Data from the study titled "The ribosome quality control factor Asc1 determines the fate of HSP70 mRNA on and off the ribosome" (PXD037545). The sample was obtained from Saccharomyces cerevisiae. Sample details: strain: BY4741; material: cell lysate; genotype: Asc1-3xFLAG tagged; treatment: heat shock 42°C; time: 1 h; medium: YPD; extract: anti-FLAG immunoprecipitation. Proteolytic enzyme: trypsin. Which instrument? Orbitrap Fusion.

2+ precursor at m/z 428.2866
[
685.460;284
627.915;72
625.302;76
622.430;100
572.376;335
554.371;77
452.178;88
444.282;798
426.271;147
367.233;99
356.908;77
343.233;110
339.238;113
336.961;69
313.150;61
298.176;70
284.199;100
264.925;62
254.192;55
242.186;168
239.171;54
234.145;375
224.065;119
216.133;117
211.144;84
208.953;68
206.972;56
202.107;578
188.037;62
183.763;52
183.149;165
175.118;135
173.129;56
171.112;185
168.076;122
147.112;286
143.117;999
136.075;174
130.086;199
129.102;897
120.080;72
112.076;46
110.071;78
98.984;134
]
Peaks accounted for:
129.10 y1-H2O+
130.09 y1-NH3+
143.12 a2+
147.11 y1+
171.11 b2+
183.15 internal PI-CO
211.14 internal PI
216.13 y2-H2O+
234.15 y2+
242.19 internal IK
284.20 b3+
298.18 internal PIS
339.24 internal IKP
343.23 y6++
426.27 y4-H2O+
444.28 y4+
554.37 y5-H2O+
572.38 y5+
622.43 b6+
685.46 y6+
Top hit: GIIKPISK [98%]
Intensity explained: 69% | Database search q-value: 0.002 | Observed mass: 854.559 Da | Cleavage: one end was not made by the enzyme